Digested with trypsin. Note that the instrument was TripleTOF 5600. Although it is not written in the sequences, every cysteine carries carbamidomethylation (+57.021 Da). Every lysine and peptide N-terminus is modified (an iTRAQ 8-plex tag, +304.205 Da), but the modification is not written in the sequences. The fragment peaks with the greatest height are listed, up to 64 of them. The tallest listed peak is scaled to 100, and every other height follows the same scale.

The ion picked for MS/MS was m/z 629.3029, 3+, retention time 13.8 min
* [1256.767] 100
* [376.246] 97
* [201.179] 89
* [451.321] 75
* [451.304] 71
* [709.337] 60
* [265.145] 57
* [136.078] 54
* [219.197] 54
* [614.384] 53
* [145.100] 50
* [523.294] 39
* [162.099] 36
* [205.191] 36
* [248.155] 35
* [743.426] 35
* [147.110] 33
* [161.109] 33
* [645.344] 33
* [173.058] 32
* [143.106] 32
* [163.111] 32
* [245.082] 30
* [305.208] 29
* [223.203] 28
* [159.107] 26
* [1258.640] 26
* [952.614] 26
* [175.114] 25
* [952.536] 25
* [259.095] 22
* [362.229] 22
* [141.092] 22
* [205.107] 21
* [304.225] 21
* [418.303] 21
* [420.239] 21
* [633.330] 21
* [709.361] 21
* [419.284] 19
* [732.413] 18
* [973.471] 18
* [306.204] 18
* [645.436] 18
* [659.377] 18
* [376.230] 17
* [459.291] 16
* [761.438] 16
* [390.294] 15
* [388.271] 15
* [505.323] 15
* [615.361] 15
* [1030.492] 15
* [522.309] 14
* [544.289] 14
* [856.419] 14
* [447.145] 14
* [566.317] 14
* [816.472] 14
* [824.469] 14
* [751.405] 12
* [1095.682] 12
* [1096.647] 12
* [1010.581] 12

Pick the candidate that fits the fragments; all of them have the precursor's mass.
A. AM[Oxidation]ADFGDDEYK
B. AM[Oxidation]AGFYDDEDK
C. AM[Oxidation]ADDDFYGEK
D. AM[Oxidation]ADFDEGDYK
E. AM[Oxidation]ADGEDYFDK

Candidate A.

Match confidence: 99%
Ion assignments: Imm-Y 136.08; b1 376.25; y1 451.32; b2-CH4SO 459.29; b2 523.29; a3 566.32; y2 614.38; b4 709.36; y3 743.43; b5 856.42; y5 973.47; y6 1030.49